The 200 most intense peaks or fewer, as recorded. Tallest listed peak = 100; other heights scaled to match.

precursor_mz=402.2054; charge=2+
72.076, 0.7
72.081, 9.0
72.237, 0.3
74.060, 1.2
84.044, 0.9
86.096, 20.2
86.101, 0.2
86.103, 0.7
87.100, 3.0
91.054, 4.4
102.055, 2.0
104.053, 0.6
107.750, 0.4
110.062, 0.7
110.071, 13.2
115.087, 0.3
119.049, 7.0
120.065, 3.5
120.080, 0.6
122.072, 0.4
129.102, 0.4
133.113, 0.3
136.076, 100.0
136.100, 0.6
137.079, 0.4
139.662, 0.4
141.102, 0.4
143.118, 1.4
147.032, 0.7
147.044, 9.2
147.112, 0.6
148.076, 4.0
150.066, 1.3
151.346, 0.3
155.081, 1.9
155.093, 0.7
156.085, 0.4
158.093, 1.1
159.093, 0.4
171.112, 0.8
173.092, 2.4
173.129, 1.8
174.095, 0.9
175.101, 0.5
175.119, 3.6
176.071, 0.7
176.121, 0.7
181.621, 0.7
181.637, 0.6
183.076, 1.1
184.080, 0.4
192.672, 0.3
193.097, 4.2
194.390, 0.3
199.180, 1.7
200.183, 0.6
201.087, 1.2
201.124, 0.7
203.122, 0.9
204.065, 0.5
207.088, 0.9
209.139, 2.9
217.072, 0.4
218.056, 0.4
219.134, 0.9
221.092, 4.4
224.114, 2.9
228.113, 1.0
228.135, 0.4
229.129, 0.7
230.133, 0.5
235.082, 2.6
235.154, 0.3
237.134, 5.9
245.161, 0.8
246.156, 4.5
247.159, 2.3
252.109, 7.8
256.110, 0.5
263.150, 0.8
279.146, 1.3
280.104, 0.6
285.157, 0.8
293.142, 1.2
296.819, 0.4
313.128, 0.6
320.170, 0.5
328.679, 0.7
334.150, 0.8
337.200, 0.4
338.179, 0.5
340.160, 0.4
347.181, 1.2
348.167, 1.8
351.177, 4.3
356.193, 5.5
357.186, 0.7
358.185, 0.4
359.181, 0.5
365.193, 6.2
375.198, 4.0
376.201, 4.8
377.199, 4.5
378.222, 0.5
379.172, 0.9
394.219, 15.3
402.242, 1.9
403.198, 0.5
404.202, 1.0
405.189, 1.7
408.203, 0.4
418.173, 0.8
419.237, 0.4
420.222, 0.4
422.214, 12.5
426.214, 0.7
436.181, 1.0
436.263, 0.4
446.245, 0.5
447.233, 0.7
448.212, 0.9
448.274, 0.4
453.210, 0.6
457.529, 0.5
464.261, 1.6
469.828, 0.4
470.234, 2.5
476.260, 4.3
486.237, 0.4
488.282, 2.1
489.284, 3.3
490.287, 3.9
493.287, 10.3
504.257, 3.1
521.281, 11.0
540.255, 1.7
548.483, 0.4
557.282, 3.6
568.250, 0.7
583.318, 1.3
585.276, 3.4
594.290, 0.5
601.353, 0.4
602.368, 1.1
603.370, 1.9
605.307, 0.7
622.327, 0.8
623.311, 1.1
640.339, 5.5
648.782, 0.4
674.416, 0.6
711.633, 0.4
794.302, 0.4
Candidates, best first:
* YGLNHVT (prob. 0.90)
Chemical formula: C36H54N10O11; Theoretical neutral mass: 802.3974 Da; Bonds covered: 6 of 6; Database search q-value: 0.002; Observed mass: 802.396 Da; Stretches of unproven order: none
Annotation: 72.081 -> imm(V); 74.060 -> imm(T); 86.096 -> imm(L/I); 87.100 -> imm(L/I) iso1; 102.055 -> y1-H2O; 110.071 -> imm(H); 120.065 -> y1; 136.076 -> imm(Y); 137.079 -> imm(Y) iso1; 143.118 -> int(GL-CO); 171.112 -> int(GL); 193.097 -> a2; 201.124 -> y2-H2O; 209.139 -> int(HV-CO); 219.134 -> y2; 221.092 -> b2; 224.114 -> int(NH-CO); 228.135 -> int(LN); 237.134 -> int(HV); 252.109 -> int(NH); 285.157 -> int(GLN); 293.142 -> b5++; 338.179 -> y3-H2O; 351.177 -> int(NHV); 356.193 -> y3; 365.193 -> int(LNH); 422.214 -> int(GLNH); 453.210 -> y4-NH3; 464.261 -> int(LNHV); 470.234 -> y4; 557.282 -> a5; 568.250 -> b5-NH3; 583.318 -> y5; 585.276 -> b5; 622.327 -> y6-H2O; 623.311 -> y6-NH3; 640.339 -> y6

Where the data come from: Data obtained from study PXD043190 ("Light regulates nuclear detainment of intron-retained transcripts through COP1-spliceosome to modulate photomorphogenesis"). The sample originates from Arabidopsis thaliana. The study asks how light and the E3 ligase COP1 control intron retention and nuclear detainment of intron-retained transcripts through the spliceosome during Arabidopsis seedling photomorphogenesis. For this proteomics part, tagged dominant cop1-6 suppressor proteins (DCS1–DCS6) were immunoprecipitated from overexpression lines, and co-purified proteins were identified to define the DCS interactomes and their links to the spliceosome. Experimental condition: genotype: DCS1 overexpression (YFP tag); treatment: immunoprecipitation bait DCS1 (YFP tag). Proteolysis was carried out with trypsin. Run on Orbitrap Fusion, fragmented with HCD.